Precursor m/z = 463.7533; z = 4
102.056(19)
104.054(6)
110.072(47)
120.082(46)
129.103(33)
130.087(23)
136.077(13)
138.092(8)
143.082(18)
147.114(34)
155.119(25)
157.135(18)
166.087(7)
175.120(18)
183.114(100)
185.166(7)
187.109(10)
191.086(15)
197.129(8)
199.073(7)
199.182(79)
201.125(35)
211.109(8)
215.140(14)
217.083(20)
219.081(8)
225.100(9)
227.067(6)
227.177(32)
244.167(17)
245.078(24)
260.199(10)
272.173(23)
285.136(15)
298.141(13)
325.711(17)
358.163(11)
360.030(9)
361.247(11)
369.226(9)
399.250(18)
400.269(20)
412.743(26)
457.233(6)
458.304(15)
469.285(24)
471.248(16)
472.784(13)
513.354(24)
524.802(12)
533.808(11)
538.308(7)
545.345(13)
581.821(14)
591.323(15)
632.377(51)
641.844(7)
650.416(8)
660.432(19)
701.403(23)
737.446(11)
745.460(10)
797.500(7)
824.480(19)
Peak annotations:
175.120	y1
272.173	y2
400.269	y3
513.354	y4
650.416	y5
325.711	y5++
737.446	y6
369.226	y6++
824.480	y7
412.743	y7++
469.285	y8++
533.808	y9++
591.323	y10++
641.844	y11++
227.177	b2
471.248	b4
524.802	y9-H2O++
199.182	a2
358.163	internal IED
457.233	internal IEDV
102.056	imm. E
110.072	imm. H
Sequence: LIEDVTDELSSHLKPR
Conf.: almost certain
Modified residues: none | Calculated mass: 1850.9738 Da | Mass error: +5.6 ppm | Matched intensity: 37% | Cleavages seen: 13 of 15 | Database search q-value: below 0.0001 | From protein: Translation initiation factor IF-2, mitochondrial (IFM1, Q5A5B3) | Observed mass: 1850.984 Da

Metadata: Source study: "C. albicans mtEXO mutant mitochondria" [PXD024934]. Organism: Candida albicans. Proteins were subjected to digestion with trypsin. Instrument: LTQ Orbitrap Elite; fragmentation: HCD.